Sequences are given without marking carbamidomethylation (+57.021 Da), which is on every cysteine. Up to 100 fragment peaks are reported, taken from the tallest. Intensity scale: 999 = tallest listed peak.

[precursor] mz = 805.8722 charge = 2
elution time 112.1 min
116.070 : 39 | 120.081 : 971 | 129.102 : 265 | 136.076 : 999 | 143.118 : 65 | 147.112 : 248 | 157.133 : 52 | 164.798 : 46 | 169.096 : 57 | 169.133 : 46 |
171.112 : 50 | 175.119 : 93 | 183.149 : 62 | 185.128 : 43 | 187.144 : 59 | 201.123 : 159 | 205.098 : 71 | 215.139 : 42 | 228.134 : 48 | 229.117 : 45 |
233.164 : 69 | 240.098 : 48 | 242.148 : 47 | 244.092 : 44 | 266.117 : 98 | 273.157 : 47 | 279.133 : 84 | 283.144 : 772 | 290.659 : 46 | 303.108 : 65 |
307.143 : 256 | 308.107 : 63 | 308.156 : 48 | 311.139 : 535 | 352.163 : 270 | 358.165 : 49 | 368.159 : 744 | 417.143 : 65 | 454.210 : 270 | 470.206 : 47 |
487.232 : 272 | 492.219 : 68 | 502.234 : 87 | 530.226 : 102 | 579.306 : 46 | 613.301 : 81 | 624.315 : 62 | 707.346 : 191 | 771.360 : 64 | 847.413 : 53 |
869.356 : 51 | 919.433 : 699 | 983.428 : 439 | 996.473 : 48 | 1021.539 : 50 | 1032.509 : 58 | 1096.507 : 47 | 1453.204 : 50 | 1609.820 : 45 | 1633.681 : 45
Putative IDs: {"YFGFIPDM[+15.9949]GIFCK": "high"}
Monoisotopic mass: 1609.7309 Da | Matched intensity: 76% | Backbone bonds with an ion: 8 of 12 | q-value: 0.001 | Order not shown by the fragments: Y1-F2, P6-M8, G9-I10
Identified fragments:
- y(1)+, 147.11
- y(2)+, 307.14
- y(3)+, 454.21
- y(5)+, 624.32
- y(8)+, 983.43
- y(8)++, 492.22
- y(9)+, 1096.51
- b(2)+, 311.14
- b(3)+, 368.16
- y(1)-H2O+, 129.10
- y(7)-NH3+, 869.36
- y(8)-CH4SO+, 919.43
- y(9)-CH4SO+, 1032.51
- b(6)-H2O+, 707.35
- a(2)+, 283.14
- internal GI-CO, 143.12
- internal GI, 171.11
- internal FG, 205.10
- internal FC, 308.11
- internal FGF, 352.16
- internal PDM[+15.9949]G, 417.14
- internal PDM[+15.9949]GI, 530.23
- immonium F, 120.08
- immonium Y, 136.08

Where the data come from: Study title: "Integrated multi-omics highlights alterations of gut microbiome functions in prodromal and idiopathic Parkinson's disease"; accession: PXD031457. Conditions of this sample: organism: human gut metagenome; material: feces. Protein cleavage by trypsin. Acquisition instrument: Q Exactive HF.